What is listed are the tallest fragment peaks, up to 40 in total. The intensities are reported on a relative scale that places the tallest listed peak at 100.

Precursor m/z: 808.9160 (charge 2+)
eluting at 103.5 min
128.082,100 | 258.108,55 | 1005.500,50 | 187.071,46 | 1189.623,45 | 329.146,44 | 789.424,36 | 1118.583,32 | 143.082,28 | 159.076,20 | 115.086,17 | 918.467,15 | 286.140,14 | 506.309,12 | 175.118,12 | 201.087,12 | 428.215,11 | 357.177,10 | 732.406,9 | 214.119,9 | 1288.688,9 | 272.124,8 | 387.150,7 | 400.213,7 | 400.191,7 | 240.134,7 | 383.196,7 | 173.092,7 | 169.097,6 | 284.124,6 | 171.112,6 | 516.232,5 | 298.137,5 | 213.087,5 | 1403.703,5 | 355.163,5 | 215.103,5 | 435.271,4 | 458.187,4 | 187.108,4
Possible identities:
- AAADVAISEGPEAFLR, low, 50%
- AAADVALSEGPEAFLR, low, 50%
Measured neutral mass: 1615.817 Da
Ion assignments (first sequence):
128.082,100 = ? | 258.108,55 = int(AAD) | 1005.500,50 = y9 | 187.071,46 = int(AD) | 1189.623,45 = y11 | 329.146,44 = b4 | 789.424,36 = y7 | 1118.583,32 = y10 | 143.082,28 = b2 | 159.076,20 = int(AD-CO) | 115.086,17 = a2 | 918.467,15 = y8 | 286.140,14 = int(ADV) | 506.309,12 = y4 | 175.118,12 = y1 | 201.087,12 = int(EA) | 428.215,11 = b5 | 357.177,10 = int(AADV) | 732.406,9 = y6 | 214.119,9 = b3 | 1288.688,9 = y12 | 272.124,8 = ? | 387.150,7 = ? | 400.213,7 = ? | 400.191,7 = ? | 240.134,7 = ? | 383.196,7 = ? | 173.092,7 = int(EA-CO) | 169.097,6 = ? | 284.124,6 = int(EGP) | 171.112,6 = int(VA) | 516.232,5 = ? | 298.137,5 = int(PEA) | 213.087,5 = ? | 1403.703,5 = ? | 355.163,5 = int(GPEA) | 215.103,5 = int(DV) | 435.271,4 = y3 | 458.187,4 = ? | 187.108,4 = int(DV-CO)

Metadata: The sample was taken from Haloferax volcanii. The digestion used trypsin. Acquisition details: instrument LTQ Orbitrap Velos, fragmentation HCD.